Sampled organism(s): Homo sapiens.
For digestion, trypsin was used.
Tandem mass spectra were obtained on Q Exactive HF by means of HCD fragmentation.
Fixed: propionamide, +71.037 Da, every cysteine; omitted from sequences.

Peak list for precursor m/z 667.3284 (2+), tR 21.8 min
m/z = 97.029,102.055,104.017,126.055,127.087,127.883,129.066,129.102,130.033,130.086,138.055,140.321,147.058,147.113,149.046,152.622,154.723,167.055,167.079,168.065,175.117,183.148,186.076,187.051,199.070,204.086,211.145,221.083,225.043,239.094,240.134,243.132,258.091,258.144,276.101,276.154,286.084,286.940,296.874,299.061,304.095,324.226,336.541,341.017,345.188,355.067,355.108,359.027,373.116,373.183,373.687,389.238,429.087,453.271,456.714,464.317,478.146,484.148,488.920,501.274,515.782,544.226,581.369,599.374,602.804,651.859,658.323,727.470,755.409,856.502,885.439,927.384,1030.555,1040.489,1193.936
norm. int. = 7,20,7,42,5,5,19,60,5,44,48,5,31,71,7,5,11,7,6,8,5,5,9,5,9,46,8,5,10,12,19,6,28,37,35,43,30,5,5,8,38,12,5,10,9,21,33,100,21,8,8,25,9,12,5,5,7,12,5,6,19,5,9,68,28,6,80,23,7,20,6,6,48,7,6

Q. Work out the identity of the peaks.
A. [(147.113, "y1 +K"), (276.154, "y2 +E"), (389.238, "y3 +L"), (599.374, "y5 +PL"), (727.470, "y6 +K"), (1030.555, "y8 +CE"), (515.782, "y8(2+)"), (602.804, "y9(2+) +C"), (304.095, "b2 +EC"), (129.102, "y1-H2O"), (130.086, "y1-NH3"), (258.144, "y2-H2O"), (581.369, "y5-H2O"), (286.084, "b2-H2O"), (1040.489, "b8-H2O"), (102.055, "a1"), (276.101, "a2"), (658.323, "precursor-H2O(2+)"), (183.148, "int. PL-CO"), (211.145, "int. PL"), (243.132, "int. LE"), (324.226, "int. PLL"), (453.271, "int. PLLE")]

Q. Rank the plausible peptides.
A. ECCEKPLLEK
ID confidence: firm

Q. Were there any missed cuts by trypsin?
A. It has none.

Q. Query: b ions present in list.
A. b2.

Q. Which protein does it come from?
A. Albumin (ALB, P02768), residues 301 to 310.